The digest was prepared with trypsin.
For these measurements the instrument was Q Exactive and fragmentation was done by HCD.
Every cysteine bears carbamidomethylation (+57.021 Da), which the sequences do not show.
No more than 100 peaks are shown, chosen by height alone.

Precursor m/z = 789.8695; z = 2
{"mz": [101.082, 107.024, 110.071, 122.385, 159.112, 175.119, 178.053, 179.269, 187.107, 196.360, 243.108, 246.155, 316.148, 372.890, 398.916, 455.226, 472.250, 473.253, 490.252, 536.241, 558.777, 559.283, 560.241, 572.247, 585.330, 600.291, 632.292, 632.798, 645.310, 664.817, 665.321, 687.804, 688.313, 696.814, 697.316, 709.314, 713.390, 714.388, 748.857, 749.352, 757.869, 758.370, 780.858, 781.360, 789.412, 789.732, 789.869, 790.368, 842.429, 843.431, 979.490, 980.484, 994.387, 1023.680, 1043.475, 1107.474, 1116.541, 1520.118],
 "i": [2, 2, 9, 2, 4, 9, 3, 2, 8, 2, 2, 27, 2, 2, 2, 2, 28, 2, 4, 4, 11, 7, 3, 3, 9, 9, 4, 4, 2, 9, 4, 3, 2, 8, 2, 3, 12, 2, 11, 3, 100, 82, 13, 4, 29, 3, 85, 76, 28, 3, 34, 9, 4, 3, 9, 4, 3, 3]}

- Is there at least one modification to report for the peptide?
  Yes. Mods: oxidation on M4.

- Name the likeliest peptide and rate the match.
  SVEM(ox)HHEQLPEAR (confidence 99%)

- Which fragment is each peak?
  110.07 (imm. H) | 159.11 (a2) | 175.12 (y1) | 187.11 (b2) | 246.16 (y2) | 316.15 (b3) | 455.23 (y4-NH3) | 472.25 (y4) | 473.25 (y4 isotope) | 490.25 (y8^2) | 536.24 (b5-CH4SO) | 558.78 (y9^2) | 559.28 (y9^2 isotope) | 585.33 (y5) | 600.29 (y10-CH4SO^2) | 632.29 (y10^2) | 632.80 (y10^2 isotope) | 664.82 (y11-CH4SO^2) | 665.32 (y11-CH4SO^2 isotope) | 687.80 (y11-H2O^2) | 696.81 (y11^2) | 697.32 (y11^2 isotope) | 713.39 (y6) | 714.39 (y6 isotope) | 757.87 (precursor-CH4SO^2) | 758.37 (precursor-CH4SO^2 isotope) | 780.86 (precursor-H2O^2) | 781.36 (precursor-H2O^2 isotope) | 789.87 (precursor^2) | 790.37 (precursor^2 isotope) | 842.43 (y7) | 843.43 (y7 isotope) | 979.49 (y8) | 994.39 (b8) | 1107.47 (b9) | 1116.54 (y9)

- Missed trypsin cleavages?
  None were missed.

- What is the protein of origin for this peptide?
  Elongation factor 1-alpha (eef1a1, P0CT31, Dictyostelium discoideum), residues 279 to 291; number of other genes with the same peptide: 1.

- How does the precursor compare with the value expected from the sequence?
  Theory gives m/z 789.8701; the error is then -0.8 ppm.